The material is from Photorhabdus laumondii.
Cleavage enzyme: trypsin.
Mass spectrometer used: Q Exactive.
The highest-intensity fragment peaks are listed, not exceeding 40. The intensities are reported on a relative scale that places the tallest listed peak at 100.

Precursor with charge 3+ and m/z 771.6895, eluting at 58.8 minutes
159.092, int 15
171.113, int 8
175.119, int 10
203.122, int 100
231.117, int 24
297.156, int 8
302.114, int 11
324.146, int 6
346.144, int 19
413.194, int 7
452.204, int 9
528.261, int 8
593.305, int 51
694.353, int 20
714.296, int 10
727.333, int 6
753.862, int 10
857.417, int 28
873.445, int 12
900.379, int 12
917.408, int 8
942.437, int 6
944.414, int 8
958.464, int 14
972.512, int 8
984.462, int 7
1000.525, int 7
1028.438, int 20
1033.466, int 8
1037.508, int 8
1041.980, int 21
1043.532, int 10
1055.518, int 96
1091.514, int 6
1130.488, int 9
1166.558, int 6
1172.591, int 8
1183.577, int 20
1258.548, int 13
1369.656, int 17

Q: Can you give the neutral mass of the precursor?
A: Result 2312.047 Da; calc: (m/z − 1.00728) × 3.

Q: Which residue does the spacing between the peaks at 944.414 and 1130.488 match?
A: Taking the difference yields 186.074, in agreement with tryptophan (W), residue mass 186.079.

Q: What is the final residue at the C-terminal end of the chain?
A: It is arginine (R).

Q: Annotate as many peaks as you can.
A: 159.092 = W immonium | 175.119 = y1+ | 203.122 = a2+ | 231.117 = b2+ | 297.156 = y5++ | 302.114 = internal-DW | 324.146 = internal-HW | 346.144 = b3+ | 413.194 = internal-FQH | 452.204 = internal-QHW | 528.261 = y9++ | 593.305 = y5+ | 694.353 = y6+ | 753.862 = y12++ | 857.417 = y7+ | 944.414 = b7+ | 958.464 = y8+ | 984.462 = y15++ | 1033.466 = y16-NH3++ | 1037.508 = y9-H2O+ | 1041.980 = y16++ | 1055.518 = y9+ | 1091.514 = y17++ | 1130.488 = b8+ | 1166.558 = y10-NH3+ | 1183.577 = y10+ | 1258.548 = b9+ | 1369.656 = y11+

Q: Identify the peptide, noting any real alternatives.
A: MVDWFQHWQPTYTPGTYR, probability 99%